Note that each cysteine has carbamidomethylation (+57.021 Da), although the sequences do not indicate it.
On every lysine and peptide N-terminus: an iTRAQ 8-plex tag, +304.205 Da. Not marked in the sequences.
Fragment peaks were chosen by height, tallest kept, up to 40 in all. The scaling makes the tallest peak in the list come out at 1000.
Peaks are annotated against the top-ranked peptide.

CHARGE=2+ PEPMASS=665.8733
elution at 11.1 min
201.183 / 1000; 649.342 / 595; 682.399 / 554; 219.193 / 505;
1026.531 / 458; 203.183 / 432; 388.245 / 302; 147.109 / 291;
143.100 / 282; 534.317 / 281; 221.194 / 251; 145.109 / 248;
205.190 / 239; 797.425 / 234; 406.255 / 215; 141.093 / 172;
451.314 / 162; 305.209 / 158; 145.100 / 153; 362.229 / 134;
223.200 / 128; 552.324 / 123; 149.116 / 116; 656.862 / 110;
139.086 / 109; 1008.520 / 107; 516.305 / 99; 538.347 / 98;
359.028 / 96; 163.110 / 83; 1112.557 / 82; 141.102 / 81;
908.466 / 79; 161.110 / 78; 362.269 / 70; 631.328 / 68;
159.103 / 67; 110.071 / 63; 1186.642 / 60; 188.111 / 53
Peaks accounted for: 451.314 is y1; 538.347 is y2; 682.399 is y4; 797.425 is y5; 406.255 is b1; 534.317 is b2; 649.342 is b3; 516.305 is b2-H2O; 631.328 is b3-H2O; 656.862 is parent-H2O++; 305.209 is cleaved tag
ID: TQN(+0.98)GSSK
Est. probability: 0.99
PTMs: deamidation on N3 | Chemical formula: C41[13C]14H95N15[15N]2O20 | Share of listed intensity explained: 31% | Backbone bonds with an ion: 5 of 6 | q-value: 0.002 | Observed mass: 1329.732 Da

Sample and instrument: The sample derives from Microcystis aeruginosa. Recorded for this sample: strain: FACHB-905; material: cells; medium: BG-11 with varied phosphorus; time: 7 days; mixed conditions: phosphorus 5.4 mg/L (2 replicates), 0.054 mg/L (3 replicates), 0 mg/L (3 replicates); fraction: SCX fraction 9. Digestion protease: trypsin. Which instrument and fragmentation? Q Exactive HF and HCD.